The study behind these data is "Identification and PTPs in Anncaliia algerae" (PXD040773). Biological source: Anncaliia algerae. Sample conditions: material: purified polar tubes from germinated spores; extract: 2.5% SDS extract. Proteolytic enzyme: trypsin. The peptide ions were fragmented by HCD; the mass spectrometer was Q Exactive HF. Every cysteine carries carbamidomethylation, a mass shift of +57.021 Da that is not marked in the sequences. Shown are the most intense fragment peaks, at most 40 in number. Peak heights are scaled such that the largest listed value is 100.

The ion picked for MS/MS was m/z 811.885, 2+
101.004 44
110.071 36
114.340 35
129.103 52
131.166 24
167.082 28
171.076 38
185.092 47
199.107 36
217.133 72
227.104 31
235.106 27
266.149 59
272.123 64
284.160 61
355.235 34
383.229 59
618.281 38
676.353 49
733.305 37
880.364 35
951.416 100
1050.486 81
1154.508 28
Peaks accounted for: 618.281: y(5), 733.305: y(6), 880.364: y(7), 951.416: y(8), 1050.486: y(9), 129.103: y(1)-H2O, 171.076: b(2)-H2O, 272.123: b(3)-H2O, 266.149: int(PSV-H2O), 284.160: int(PSV), 383.229: int(PSVV)
Candidate sequences: {"STTPSVVAFDENNNK": "90%"}
Formula: C68H107N19O27
Calculated monoisotopic mass: 1621.7584 Da
Intensity explained: 56%
Bond coverage: 5 of 14
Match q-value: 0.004
Protein: Hsp70-like protein (H312_02450, A0A059EYP3)
Position in protein: 38-52
Neutral mass: 1621.755 Da
Residues the ladder does not order: S1-V6, E11-K15